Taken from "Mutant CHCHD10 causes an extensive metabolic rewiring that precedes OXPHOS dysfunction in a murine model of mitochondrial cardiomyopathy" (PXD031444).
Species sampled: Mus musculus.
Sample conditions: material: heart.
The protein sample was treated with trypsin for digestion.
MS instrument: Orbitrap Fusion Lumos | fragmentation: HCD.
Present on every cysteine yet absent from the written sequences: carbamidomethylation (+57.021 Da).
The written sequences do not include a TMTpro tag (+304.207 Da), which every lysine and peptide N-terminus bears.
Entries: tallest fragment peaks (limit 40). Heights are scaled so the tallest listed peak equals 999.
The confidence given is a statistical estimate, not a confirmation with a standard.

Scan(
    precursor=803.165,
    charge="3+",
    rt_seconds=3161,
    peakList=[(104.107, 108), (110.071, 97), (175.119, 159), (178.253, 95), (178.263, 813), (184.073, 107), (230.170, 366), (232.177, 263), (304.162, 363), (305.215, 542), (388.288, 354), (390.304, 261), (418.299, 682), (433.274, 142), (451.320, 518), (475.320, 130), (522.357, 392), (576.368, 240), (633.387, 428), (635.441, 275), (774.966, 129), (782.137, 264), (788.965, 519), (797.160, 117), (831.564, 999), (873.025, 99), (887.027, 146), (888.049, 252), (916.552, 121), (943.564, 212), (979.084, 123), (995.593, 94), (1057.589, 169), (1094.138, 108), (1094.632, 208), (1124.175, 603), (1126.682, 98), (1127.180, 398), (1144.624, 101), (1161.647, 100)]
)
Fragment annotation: y1 +K = 451.320, y2 +A = 522.357, y3 +I = 635.441, y5 +PV = 831.564, y11²⁺ = 888.049, y12²⁺ +G = 916.552, y14²⁺ +GT = 995.593, b1 +I = 418.299, b2 +G = 475.320, b3 +T = 576.368, b4 +G = 633.387, b8 = 1057.589, b9 +S = 1144.624, b10²⁺ +K = 788.965, b12²⁺ +PV = 887.027, b13²⁺ +I = 943.564, b14²⁺ +A = 979.084, a1 = 390.304, p-H2O³⁺ = 797.160, whole tag = 305.215
Shortlist:
* IGTGPPTESKPVIAK	very strong, 99%
Mods: only the fixed ones | Matched intensity: 56% | Cleavages seen: 10 of 14 | Protein: Titin (Ttn, A2ASS6) | Residues: 20165-20179